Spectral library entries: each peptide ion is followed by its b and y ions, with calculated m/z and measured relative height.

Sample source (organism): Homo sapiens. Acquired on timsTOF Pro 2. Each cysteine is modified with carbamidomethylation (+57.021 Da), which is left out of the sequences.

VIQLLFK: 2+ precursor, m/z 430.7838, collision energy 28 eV
213.160: I = 1.00 "b2"
294.181: I = 0.48 "y2"
407.265: I = 0.66 "y3"
520.349: I = 0.60 "y4"
648.408: I = 0.61 "y5"
761.492: I = 0.96 "y6"

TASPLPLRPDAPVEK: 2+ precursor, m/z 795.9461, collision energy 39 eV
276.155: I = 0.76 "y2"
375.224: I = 1.00 "y3"
472.277: I = 0.57 "y4"
543.314: I = 0.74 "y5"
836.499: I = 0.72 "b8"
911.495: I = 0.56 "y8"
1048.579: I = 0.43 "b10"
1119.616: I = 0.62 "b11"
1121.631: I = 0.53 "y10"
1444.779: I = 0.58 "b14"

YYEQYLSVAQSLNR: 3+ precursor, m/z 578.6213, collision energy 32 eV
289.162: I = 0.27 "y2"
327.134: I = 0.34 "b2"
344.690: I = 0.48 "y6++"
402.246: I = 0.19 "y3"
456.177: I = 0.42 "b3"
489.278: I = 0.46 "y4"
584.235: I = 0.37 "b4"
617.337: I = 0.47 "y5"
688.374: I = 1.00 "y6"
704.365: I = 0.42 "y12++"
747.298: I = 0.77 "b5"
787.442: I = 0.29 "y7"
874.474: I = 0.42 "y8"
947.415: I = 0.16 "b7"
987.558: I = 0.28 "y9"

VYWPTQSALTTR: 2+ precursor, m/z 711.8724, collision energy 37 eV
377.214: I = 0.78 "y3"
449.218: I = 0.71 "b3"
490.298: I = 0.96 "y4"
561.336: I = 0.64 "y5"
648.367: I = 0.65 "y6"
974.527: I = 1.00 "y9"
1160.606: I = 0.77 "y10"